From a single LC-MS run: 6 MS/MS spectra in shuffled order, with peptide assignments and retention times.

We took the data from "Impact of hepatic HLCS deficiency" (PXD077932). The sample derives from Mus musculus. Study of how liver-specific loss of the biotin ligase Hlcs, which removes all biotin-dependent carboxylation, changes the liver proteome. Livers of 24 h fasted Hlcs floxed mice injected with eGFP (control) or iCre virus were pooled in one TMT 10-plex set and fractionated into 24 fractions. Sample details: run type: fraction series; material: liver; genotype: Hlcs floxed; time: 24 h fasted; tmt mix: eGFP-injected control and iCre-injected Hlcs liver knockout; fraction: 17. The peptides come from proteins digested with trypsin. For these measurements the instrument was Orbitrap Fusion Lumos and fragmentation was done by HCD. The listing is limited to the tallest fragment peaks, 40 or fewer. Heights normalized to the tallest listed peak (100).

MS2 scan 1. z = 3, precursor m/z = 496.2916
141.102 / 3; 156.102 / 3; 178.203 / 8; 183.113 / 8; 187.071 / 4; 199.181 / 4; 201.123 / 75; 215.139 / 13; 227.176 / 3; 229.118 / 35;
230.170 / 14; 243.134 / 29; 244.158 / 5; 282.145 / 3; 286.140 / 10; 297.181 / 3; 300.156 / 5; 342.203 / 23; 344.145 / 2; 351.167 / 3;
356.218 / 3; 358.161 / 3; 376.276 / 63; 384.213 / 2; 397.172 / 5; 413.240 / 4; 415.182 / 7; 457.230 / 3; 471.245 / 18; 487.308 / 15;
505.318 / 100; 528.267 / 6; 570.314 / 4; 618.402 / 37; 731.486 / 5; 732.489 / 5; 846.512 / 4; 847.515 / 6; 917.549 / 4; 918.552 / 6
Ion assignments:
mz,ion
376.276,y(1)+
505.318,y(2)+
618.402,y(3)+
731.486,y(4)+
846.512,y(5)+
917.549,y(6)+
229.118,b(2)+
342.203,b(3)+
471.245,b(4)+
570.314,b(5)+
487.308,y(2)-H2O+
244.158,y(2)-H2O++
201.123,a(2)+
187.071,AD internal
199.181,LL-CO internal
215.139,LE-CO internal
227.176,LL internal
243.134,LE internal
282.145,EVA-H2O internal
286.140,VAD internal
300.156,EVA internal
356.218,LLE internal
413.240,LEVA internal
415.182,EVAD internal
230.170,intact tag
First choice: DLLEVADILEK(+229.16) (almost certain, 99%)
RT (min): 74.6

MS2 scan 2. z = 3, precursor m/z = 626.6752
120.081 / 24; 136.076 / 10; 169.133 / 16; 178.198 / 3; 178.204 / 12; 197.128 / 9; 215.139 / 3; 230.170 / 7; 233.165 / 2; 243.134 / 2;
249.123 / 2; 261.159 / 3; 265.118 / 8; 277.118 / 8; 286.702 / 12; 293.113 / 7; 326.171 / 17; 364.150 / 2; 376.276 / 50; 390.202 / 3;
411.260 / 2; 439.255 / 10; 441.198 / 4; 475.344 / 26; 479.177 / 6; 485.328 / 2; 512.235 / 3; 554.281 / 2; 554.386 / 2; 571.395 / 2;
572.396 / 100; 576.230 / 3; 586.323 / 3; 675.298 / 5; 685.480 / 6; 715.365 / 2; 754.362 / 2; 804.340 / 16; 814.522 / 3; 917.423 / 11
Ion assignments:
mz,ion
376.276,y(1)+
475.344,y(2)+
572.396,y(3)+
286.702,y(3)++
685.480,y(4)+
814.522,y(5)+
293.113,b(2)+
364.150,b(3)+
479.177,b(4)+
576.230,b(5)+
675.298,b(6)+
804.340,b(7)+
917.423,b(8)+
554.386,y(3)-H2O+
265.118,a(2)+
169.133,PV-CO internal
197.128,PV internal
215.139,EL-CO internal
233.165,LF-CO internal
243.134,EL internal
249.123,FE-CO internal
261.159,LF internal
277.118,FE internal
326.171,PVE internal
390.202,ELF internal
439.255,PVEL internal
441.198,DPVE internal
586.323,PVELF internal
715.365,PVELFE internal
120.081,Imm-F
136.076,Imm-Y
230.170,intact tag
First choice: YEADPVELFEIPVK(+229.16) (almost certain, 99%)
RT (min): 71.9

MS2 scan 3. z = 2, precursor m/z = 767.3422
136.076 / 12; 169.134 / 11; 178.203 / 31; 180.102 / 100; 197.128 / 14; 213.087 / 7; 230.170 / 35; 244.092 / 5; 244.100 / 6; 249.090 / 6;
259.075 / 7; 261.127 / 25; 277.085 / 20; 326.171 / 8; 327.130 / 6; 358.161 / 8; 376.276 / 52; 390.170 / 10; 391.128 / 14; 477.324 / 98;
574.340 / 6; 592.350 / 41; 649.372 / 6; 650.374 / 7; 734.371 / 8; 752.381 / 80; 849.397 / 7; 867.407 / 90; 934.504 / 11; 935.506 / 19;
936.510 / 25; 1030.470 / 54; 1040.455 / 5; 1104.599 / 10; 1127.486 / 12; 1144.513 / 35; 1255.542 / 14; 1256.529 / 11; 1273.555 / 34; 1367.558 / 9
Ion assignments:
mz,ion
376.276,y(1)+
477.324,y(2)+
592.350,y(3)+
752.381,y(4)+
867.407,y(5)+
1030.470,y(6)+
1144.513,y(7)+
1273.555,y(8)+
261.127,b(2)+
390.170,b(3)+
574.340,y(3)-H2O+
734.371,y(4)-H2O+
849.397,y(5)-H2O+
1127.486,y(7)-NH3+
1255.542,y(8)-H2O+
1256.529,y(8)-NH3+
197.128,b(2)-CH4SO+
326.171,b(3)-CH4SO+
244.092,EN internal
249.090,M(+15.99)E-CO internal
259.075,M(+15.99)E-H2O internal
277.085,M(+15.99)E internal
391.128,M(+15.99)EN internal
136.076,Imm-Y
230.170,intact tag
First choice: IM(+15.99)ENYDC(+57.02)DTK(+229.16) (almost certain, 99%)
RT (min): 27.8

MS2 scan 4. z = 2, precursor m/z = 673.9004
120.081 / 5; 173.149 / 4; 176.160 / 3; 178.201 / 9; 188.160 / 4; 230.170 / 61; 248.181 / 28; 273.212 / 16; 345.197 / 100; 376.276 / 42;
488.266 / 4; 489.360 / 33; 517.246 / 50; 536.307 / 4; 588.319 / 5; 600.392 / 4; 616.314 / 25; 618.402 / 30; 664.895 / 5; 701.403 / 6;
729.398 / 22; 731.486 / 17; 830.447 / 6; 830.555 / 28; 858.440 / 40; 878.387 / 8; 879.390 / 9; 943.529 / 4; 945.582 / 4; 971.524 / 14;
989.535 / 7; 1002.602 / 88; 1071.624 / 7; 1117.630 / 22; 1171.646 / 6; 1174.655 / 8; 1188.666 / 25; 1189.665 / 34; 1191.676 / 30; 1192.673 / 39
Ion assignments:
mz,ion
376.276,y(1)+
489.360,y(2)+
618.402,y(3)+
731.486,y(4)+
830.555,y(5)+
945.582,y(6)+
1002.602,y(7)+
345.197,b(1)+
517.246,b(3)+
616.314,b(4)+
729.398,b(5)+
858.440,b(6)+
971.524,b(7)+
600.392,y(3)-H2O+
588.319,a(4)+
701.403,a(5)+
830.447,a(6)+
943.529,a(7)+
664.895,prec-H2O++
230.170,intact tag
First choice: (+229.16)-N(+0.98)GDVIELK(+229.16) (almost certain, 99%)
RT (min): 56.0

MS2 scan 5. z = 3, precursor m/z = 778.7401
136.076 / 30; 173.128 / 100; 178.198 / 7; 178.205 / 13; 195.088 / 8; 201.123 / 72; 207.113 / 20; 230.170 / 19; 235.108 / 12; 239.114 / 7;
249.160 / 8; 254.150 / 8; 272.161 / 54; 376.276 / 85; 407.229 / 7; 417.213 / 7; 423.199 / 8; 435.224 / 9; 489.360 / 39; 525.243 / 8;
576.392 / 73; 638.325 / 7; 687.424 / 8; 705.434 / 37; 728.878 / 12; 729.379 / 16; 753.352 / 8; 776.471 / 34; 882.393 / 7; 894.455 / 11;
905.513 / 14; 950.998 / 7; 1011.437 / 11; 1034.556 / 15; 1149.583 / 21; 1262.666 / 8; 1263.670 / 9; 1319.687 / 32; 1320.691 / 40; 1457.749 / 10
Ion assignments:
mz,ion
376.276,y(1)+
489.360,y(2)+
576.392,y(3)+
705.434,y(4)+
776.471,y(5)+
905.513,y(6)+
1034.556,y(7)+
1149.583,y(8)+
1262.666,y(9)+
1319.687,y(10)+
728.878,y(11)++
201.123,b(2)+
272.161,b(3)+
435.224,b(4)+
687.424,y(4)-H2O+
254.150,b(3)-H2O+
417.213,b(4)-H2O+
173.128,a(2)+
407.229,a(4)+
195.088,HG internal
207.113,AY-CO internal
235.108,AY internal
239.114,TH internal
423.199,HGLD internal
136.076,Imm-Y
230.170,intact tag
729.379,y(11)++ 13C
1263.670,y(9)+ 13C
1320.691,y(10)+ 13C
First choice: SLAYLSAATHGLDEEAESLK(+229.16) (almost certain, 99%)
RT (min): 65.3

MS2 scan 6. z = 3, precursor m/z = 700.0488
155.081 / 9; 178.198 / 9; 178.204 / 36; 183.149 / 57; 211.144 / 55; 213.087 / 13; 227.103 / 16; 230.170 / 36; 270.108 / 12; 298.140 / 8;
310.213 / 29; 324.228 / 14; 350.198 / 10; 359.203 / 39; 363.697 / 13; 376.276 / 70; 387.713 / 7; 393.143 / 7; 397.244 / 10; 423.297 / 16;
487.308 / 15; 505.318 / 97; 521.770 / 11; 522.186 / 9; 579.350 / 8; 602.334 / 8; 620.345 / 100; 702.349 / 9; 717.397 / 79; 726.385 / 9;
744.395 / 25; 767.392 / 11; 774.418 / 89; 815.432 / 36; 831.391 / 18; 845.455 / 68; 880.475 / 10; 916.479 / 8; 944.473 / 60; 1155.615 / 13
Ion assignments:
mz,ion
376.276,y(1)+
505.318,y(2)+
620.345,y(3)+
717.397,y(4)+
359.203,y(4)++
774.418,y(5)+
387.713,y(5)++
845.455,y(6)+
211.144,b(2)+
324.228,b(3)+
423.297,b(4)+
744.395,b(7)+
815.432,b(8)+
944.473,b(9)+
487.308,y(2)-H2O+
602.334,y(3)-H2O+
350.198,y(4)-H2O++
579.350,b(6)-H2O+
726.385,b(7)-H2O+
880.475,b(9)-CH4SO+
183.149,a(2)+
916.479,a(9)+
155.081,GP internal
213.087,PD internal
227.103,EP internal
270.108,GPD internal
298.140,AEP internal
310.213,PIV internal
393.143,SSM(+15.99)A internal
397.244,PIVS internal
230.170,intact tag
First choice: IPIVSSM(+15.99)AEPLVAGPDEK(+229.16) (almost certain, 99%)
RT (min): 57.4